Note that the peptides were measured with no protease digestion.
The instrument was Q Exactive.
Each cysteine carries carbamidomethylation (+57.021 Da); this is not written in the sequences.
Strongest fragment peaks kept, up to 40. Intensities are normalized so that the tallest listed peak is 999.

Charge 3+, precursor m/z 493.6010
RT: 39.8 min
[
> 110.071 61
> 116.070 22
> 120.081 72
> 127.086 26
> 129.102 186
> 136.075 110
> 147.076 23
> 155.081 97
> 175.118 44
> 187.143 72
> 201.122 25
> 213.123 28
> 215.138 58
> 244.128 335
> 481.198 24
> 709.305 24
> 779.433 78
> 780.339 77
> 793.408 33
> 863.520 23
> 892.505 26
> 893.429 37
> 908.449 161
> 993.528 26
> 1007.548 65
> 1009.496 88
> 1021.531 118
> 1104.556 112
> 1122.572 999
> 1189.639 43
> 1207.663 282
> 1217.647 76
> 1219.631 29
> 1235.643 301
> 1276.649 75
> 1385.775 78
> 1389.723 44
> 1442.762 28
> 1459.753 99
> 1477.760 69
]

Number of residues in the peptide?
Residue count: 14.

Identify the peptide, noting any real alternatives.
LTKAVEHLDDLPGA (confident, 99%)

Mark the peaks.
147.08,y2
244.13,y3
215.14,b2
779.43,b7
1007.55,b9
1122.57,b10
1389.72,b13
1104.56,b10-18
1217.65,b11-18
187.14,a2
127.09,int PG-28
155.08,int PG
481.20,int HLDD
110.07,H immonium

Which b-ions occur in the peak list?
b2, b7, b9, b10 and b13.